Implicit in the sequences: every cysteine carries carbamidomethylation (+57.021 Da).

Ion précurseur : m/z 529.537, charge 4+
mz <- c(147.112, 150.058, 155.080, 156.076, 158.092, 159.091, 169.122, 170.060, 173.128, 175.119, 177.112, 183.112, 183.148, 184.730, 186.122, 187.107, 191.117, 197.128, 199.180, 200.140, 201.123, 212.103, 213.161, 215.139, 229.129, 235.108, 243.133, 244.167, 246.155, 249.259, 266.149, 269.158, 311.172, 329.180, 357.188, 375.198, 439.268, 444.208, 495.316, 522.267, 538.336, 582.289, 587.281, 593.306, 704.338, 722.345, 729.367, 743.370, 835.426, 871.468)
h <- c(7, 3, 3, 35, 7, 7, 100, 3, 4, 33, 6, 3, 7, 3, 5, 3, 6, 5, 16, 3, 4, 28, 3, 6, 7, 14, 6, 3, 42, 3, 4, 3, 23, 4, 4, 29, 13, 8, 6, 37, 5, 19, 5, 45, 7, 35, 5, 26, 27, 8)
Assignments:
y1-NH3	158.092
immonium W	159.091
y1	175.119
b2-NH3	183.112
b2	200.140
internal PN	212.103
internal VL	213.161
internal LE-CO	215.139
y2-NH3	229.129
internal LE	243.133
y2	246.155
b3-H2O	311.172
b3	329.180
y3-H2O	357.188
y3	375.198
internal KPNV	439.268
b4	444.208
y4	522.267
y5	593.306
y6-H2O	704.338
y6	722.345
b6	743.370
y7	835.426
b7	871.468
Matches: {"KAEDWLKPNVVLEAFEAR": 0.99}
Mods: none
Theoretical neutral mass: 2114.1160 Da
Cleavages seen: 12 of 17
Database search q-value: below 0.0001

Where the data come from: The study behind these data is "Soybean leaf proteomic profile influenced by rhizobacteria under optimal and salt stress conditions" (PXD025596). In terms of species, the sample is from Glycine max. Experimental condition: material: leaf; setting: growth chamber, vermiculite; time: 28 days after planting. The proteins were cleaved with trypsin. The instrument in this experiment was Q Exactive HF.